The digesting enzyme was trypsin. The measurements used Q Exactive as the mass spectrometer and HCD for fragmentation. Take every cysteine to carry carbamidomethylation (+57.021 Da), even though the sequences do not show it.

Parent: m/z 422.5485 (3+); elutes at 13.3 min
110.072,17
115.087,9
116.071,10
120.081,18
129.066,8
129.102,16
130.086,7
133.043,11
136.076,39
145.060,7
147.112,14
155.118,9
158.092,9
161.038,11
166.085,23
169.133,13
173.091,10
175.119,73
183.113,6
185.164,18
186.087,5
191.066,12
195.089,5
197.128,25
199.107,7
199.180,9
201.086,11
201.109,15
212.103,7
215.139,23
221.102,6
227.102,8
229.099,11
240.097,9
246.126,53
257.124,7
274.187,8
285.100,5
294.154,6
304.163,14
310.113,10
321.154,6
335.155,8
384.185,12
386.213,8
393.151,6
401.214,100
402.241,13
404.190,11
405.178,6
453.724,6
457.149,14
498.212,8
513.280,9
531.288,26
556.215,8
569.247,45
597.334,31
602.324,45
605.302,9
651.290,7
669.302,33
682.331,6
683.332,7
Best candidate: LVM(+15.99)HGDPVPER
Assignment confidence: 99%
Chemical formula: C54H88N16O17S; Monoisotopic mass: 1264.6234 Da; Matched intensity: 37%; Cleavages seen: 5 of 10; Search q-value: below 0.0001; Neutral mass: 1264.624 Da
Ions assigned:
401.214 → y3
175.119 → y1
669.302 → b6
597.334 → y5
185.164 → a2
110.072 → H immonium
201.109 → y3 2+
457.149 → int M(+15.99)HGD
304.163 → y2
384.185 → y3-NH3
310.113 → int HGD
605.302 → b6-CH4SO
158.092 → y1-NH3
335.155 → b6 2+
651.290 → b6-H2O
453.724 → y8 2+